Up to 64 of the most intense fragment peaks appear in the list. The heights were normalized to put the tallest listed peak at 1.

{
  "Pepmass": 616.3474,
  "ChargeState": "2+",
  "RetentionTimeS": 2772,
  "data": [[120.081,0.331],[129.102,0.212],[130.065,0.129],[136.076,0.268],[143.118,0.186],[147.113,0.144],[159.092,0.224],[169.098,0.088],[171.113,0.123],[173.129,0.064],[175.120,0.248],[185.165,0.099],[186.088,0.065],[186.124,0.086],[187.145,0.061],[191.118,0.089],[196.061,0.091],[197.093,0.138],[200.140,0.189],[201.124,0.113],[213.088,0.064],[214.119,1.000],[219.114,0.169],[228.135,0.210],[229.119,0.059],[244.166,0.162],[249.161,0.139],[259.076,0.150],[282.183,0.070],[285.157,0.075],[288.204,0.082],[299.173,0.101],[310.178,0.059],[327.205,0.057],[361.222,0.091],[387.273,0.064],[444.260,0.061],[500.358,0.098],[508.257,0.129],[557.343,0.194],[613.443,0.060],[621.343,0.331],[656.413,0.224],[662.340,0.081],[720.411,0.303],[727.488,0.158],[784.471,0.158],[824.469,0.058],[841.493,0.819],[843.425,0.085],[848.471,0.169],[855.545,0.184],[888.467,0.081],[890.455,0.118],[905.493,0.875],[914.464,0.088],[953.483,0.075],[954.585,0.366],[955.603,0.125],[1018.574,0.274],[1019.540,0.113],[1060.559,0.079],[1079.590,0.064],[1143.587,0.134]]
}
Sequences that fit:
#1 VNIGQVIM[Oxidation]SVR, firm
Chemical formula: C52H94N16O16S; Calculated mass: 1230.6754 Da; Mass error: +3.9 ppm; Matched intensity: 50%; Backbone bonds with an ion: 8 of 10; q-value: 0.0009; Precursor neutral mass: 1230.680 Da; Order taken from the database: V1-N2, S9-V10
Peak annotations:
175.12 → y_1
186.12 → a_2
197.09 → b_2-NH3
214.12 → b_2
285.16 → int NIG
299.17 → int IGQ
310.18 → b_3-NH3
327.21 → b_3
361.22 → y_3
444.26 → y_4-CH4SO
508.26 → y_4
557.34 → y_5-CH4SO
621.34 → y_5
656.41 → y_6-CH4SO
720.41 → y_6
784.47 → y_7-CH4SO
841.49 → y_8-CH4SO
848.47 → y_7
888.47 → y_8-NH3
905.49 → y_8
1018.57 → y_9

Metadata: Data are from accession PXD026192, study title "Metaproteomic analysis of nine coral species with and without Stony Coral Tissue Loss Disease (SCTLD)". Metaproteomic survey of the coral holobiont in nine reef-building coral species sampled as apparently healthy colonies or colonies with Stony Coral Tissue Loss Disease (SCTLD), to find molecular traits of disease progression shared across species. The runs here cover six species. Sample conditions: organism: Pseudodiploria strigosa; material: coral nubbin (tissue with skeleton). Protein cleavage by trypsin. Which instrument? Orbitrap Fusion Lumos.